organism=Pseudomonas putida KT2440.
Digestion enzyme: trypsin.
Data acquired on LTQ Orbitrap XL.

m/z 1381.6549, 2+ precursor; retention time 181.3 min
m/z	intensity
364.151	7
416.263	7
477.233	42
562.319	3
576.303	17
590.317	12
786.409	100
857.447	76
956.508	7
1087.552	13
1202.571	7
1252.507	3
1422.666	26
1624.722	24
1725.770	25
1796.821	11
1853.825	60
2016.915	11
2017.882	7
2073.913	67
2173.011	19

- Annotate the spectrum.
  y4 (416.263) | y8 (786.409) | y9 +A (857.447) | y10 +V (956.508) | y11 +M (1087.552) | y12 +D (1202.571) | y14 +GY (1422.666) | y16 +SD (1624.722) | y17 +T (1725.770) | y18 +A (1796.821) | y19 +G (1853.825) | y20 +Y (2016.915) | b4 (477.233) | b5 +I (590.317) | a5 (562.319) | int. YAE (364.151)

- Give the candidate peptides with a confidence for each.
  IYAEIVGYGATSDGYDMVAPSGEGAIR
Confidence in the match: 0.99